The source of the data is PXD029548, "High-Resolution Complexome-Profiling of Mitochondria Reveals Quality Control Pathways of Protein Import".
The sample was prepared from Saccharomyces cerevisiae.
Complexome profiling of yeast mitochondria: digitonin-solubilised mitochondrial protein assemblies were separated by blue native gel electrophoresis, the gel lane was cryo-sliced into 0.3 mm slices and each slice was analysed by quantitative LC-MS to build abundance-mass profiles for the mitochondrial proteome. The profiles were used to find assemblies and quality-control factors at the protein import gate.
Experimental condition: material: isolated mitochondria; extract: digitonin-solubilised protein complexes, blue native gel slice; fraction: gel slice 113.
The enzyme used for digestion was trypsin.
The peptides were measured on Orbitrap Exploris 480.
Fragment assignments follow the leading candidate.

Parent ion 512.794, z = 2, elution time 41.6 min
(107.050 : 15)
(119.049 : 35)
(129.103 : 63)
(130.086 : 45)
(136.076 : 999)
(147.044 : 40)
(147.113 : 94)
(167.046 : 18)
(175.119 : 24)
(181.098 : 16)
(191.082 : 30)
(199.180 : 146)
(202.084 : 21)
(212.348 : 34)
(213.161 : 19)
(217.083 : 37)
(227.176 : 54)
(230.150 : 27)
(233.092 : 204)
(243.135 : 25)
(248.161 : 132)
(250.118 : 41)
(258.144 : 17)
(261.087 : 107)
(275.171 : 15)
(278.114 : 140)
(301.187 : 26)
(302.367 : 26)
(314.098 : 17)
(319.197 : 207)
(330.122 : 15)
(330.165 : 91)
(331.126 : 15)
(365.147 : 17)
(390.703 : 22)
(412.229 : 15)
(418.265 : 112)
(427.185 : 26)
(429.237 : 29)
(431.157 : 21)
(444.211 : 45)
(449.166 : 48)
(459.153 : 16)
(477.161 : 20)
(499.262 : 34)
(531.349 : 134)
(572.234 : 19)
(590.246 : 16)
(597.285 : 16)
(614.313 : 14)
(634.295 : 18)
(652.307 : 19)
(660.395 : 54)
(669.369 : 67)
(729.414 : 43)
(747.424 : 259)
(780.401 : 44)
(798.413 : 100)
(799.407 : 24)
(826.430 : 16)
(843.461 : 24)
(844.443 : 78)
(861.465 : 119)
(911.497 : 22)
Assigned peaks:
y1 147.113
y2 275.171
y3 412.229
y4 499.262
y6 669.369
y7 798.413
y8 911.497
b2 227.176
y1-H2O 129.103
y1-NH3 130.086
y2-NH3 258.144
y7-H2O 780.401
y7-H2O++ 390.703
a2 199.180
Ranked matches:
1) LLEGISHQK, probability 0.99
Modified residues: none
Bond coverage: 7 of 8
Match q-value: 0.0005
Neutral mass: 1023.573 Da
Order taken from the database: G4-I5
Further peaks fit a co-eluting peptide: YNSELVATK [z=2] - y2 248.161, b2 278.114, y3 319.197, b3 365.147, y4 418.265, y5 531.349, y6 660.395, y7 747.424, y8 861.465